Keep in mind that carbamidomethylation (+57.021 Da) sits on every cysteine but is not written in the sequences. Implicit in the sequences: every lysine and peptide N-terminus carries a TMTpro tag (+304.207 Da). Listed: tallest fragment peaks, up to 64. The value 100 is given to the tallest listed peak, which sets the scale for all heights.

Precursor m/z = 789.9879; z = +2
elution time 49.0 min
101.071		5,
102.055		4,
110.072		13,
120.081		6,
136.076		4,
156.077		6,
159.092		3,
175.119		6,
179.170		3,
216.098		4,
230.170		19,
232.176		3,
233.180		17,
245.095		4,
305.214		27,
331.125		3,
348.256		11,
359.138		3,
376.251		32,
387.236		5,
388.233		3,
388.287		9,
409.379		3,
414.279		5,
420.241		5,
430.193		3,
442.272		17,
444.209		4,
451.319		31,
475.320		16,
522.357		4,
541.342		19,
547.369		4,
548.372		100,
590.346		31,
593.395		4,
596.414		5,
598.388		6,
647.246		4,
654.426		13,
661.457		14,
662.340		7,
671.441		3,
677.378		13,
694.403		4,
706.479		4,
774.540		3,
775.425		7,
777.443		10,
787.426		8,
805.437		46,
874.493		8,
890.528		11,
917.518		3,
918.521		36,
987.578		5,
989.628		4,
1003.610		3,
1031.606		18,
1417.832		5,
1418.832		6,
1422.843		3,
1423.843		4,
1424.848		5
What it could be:
- AVDSQILPK | very strong
Monoisotopic mass: 1577.9638 Da | Precursor mass error: -1.6 ppm | Intensity explained: 63% | Precursor neutral mass: 1577.961 Da | Order not fixed by the main ion series: none
Peak annotations: 548.37 [y2], 805.44 [b5], 918.52 [b6], 376.25 [b1], 590.35 [b3], 451.32 [y1], 305.21 [cleaved tag], 1031.61 [b7], 475.32 [b2], 661.46 [y3], 677.38 [b4], 890.53 [a6], 348.26 [a1], 777.44 [a5], 787.43 [b5-H2O], 101.07 [Q immonium], 216.10 [int. SQ], 444.21 [int. DSQI], 989.63 [y6], 1003.61 [a7], 331.13 [int. DSQ], 430.19 [int. VDSQ], 774.54 [y4]

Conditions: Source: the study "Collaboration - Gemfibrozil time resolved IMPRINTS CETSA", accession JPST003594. This sample is of Homo sapiens origin. The peptides result from digestion with trypsin. Mass spectrometer Q Exactive, fragmentation HCD.